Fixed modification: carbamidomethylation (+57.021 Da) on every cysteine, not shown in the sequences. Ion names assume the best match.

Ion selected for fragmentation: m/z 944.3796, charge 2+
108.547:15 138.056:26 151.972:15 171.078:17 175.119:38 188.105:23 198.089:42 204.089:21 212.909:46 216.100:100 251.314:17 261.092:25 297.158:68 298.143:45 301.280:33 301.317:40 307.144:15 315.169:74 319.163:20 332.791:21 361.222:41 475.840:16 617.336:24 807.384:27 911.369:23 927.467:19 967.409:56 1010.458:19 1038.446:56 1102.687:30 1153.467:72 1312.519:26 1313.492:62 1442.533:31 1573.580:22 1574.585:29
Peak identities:
175.119 → y1
361.222 → y3
807.384 → y7
967.409 → y8
1038.446 → y9
1153.467 → y10
1313.492 → y11
1442.533 → y12
1573.580 → y13
216.100 → b2
315.169 → b3
198.089 → b2-H2O
297.158 → b3-H2O
298.143 → b3-NH3
188.105 → a2
261.092 → int. ME
1574.585 → y13 isotope
Assignment: NTVMECDACGMQ[+0.9840]Q[+0.9840]SVR (90%)
Modifications: deamidation on Q12 and deamidation on Q13
Theoretical neutral mass: 1886.7267 Da
Precursor mass error: +9.5 ppm
Backbone bonds with an ion: 10 of 15
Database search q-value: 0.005
Protein: Cartilage oligomeric matrix protein (COMP, P49747)
Organism: Homo sapiens
Residues whose order the peaks leave open: N1-T2, G10-Q13, S14-V15

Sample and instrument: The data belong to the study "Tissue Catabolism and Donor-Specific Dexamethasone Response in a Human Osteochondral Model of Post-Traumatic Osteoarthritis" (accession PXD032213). The sample comes from Homo sapiens. The sample: material: explant culture medium; clinical group: normal (Collins grade 0-1); treatment: mechanical injury + TNF-alpha/IL-6/sIL-6R; dose: 60% strain impact; 25 ng/mL TNF-alpha + 50 ng/mL IL-6 + 250 ng/mL sIL-6R; time: pooled medium days 3-21; medium: low-glucose phenol red-free DMEM. enzyme=trypsin. MS instrument: Q Exactive HF-X | fragmentation: HCD.